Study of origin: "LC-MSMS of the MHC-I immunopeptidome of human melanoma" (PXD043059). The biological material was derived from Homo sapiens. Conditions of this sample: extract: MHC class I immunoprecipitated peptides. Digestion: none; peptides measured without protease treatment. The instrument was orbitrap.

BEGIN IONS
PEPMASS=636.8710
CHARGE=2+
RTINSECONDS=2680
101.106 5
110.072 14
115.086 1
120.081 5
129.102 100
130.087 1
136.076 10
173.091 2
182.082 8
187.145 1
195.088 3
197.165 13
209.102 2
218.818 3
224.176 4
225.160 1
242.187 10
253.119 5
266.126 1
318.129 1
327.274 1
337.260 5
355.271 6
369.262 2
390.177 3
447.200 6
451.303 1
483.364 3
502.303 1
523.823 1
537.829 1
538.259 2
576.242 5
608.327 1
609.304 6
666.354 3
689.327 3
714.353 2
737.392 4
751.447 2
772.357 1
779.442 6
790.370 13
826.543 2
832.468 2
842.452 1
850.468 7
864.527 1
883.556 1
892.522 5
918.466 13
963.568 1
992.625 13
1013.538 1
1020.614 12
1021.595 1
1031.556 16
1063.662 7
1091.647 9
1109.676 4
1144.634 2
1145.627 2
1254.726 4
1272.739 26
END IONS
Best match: KLLKTLEGHAY (0.99)
Modifications: none
Theoretical neutral mass: 1271.7238 Da
Intensity explained: 54%
Bonds covered: 10 of 10
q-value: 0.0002
Protein: WD repeat-containing protein 26 (WDR26, Q9H7D7)
Taxon: Homo sapiens
Stretches of unproven order: none
Peak assignments:
| m/z | ion |
|---|---|
| 101.106 | a1 |
| 110.072 | imm. H |
| 136.076 | imm. Y |
| 182.082 | y1 |
| 195.088 | int GH |
| 209.102 | int HA |
| 224.176 | b2-H2O |
| 225.160 | b2-NH3 |
| 242.187 | b2 |
| 253.119 | y2 |
| 266.126 | int GHA |
| 327.274 | a3 |
| 337.260 | b3-H2O |
| 355.271 | b3 |
| 390.177 | y3 |
| 447.200 | y4 |
| 483.364 | b4 |
| 502.303 | b9-NH3++ |
| 537.829 | b10-NH3++ |
| 576.242 | y5 |
| 689.327 | y6 |
| 772.357 | y7-H2O |
| 790.370 | y7 |
| 826.543 | b7 |
| 883.556 | b8 |
| 918.466 | y8 |
| 992.625 | a9 |
| 1013.538 | y9-H2O |
| 1020.614 | b9 |
| 1031.556 | y9 |
| 1063.662 | a10 |
| 1091.647 | b10 |
| 1144.634 | y10 |
| 1272.739 | parent |